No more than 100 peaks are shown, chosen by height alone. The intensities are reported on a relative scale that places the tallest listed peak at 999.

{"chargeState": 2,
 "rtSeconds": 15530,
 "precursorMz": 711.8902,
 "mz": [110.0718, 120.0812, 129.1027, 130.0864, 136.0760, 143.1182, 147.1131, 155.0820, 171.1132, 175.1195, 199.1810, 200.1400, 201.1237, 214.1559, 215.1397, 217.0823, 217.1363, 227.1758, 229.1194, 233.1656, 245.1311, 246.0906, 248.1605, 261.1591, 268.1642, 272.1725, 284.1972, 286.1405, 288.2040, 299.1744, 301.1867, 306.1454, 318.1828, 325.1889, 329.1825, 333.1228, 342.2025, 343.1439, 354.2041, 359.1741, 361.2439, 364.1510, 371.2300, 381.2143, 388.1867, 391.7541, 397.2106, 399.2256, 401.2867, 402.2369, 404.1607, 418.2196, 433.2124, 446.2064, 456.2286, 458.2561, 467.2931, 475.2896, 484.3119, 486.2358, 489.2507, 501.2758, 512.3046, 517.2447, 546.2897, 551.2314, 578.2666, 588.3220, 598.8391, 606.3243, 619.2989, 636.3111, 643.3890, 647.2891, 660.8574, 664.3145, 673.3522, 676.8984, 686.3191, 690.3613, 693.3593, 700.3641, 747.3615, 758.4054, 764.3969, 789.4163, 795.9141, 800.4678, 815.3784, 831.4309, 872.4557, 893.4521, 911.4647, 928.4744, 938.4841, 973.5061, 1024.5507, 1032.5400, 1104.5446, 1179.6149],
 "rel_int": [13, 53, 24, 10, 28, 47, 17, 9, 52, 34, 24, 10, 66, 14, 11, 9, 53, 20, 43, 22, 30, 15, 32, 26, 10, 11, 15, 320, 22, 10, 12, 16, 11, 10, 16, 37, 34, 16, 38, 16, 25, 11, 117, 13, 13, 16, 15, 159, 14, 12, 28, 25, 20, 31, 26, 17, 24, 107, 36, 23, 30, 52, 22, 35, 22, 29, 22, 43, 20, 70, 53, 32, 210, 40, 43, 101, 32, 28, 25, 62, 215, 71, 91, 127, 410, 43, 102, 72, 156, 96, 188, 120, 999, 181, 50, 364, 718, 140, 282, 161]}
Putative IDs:
1. GLDILFASMNITK (confident)
Modified residues: none; Formula: C64H107N15O19S; Error: +4.9 ppm; Cleavages seen: 11 of 12; From protein: Cof family hydrolase subfamily protein (BN1205_103640, A0A125YMN2); Position in protein: 291-303; Organism: Toxoplasma gondii; Observed mass: 1421.766 Da
Peaks accounted for:
immonium F: 120.0812
y1-18: 129.1027
y1-17: 130.0864
a2: 143.1182
y1: 147.1131
b2: 171.1132
int. IL-28: 199.1810
int. LD-28: 201.1237
int. IT: 215.1397
int. IL: 227.1758
int. LD: 229.1194
int. LF-28: 233.1656
int. MN: 246.0906
y2: 248.1605
int. LF: 261.1591
b3: 286.1405
int. FAS: 306.1454
int. NIT: 329.1825
int. SMN: 333.1228
int. LDI: 342.2025
int. MNI: 359.1741
y3: 361.2439
a4: 371.2300
b4-18: 381.2143
b4: 399.2256
int. ASMN: 404.1607
int. SMNI: 446.2064
y4-17: 458.2561
y4: 475.2896
a5: 484.3119
b5: 512.3046
y5-18: 588.3220
y5: 606.3243
y6: 693.3593
y7-17: 747.3615
y7: 764.3969
y8-18: 893.4521
y8: 911.4647
y9: 1024.5507

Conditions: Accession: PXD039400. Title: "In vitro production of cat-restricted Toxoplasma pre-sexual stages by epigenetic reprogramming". Species listed for the study: Homo sapiens and Toxoplasma gondii RH. Sample conditions: strain: RH AP2XII-1 mAID / AP2XI-2 mAID; material: infected human foreskin fibroblast cells; genotype: AP2XII-1 and AP2XI-2 conditional double knockdown (auxin-inducible degron); treatment: indole-3-acetic acid (AP2 depletion); time: 48 h; medium: DMEM with 10% fetal bovine serum. For digestion, trypsin was used. Instrument of acquisition: Q Exactive HF.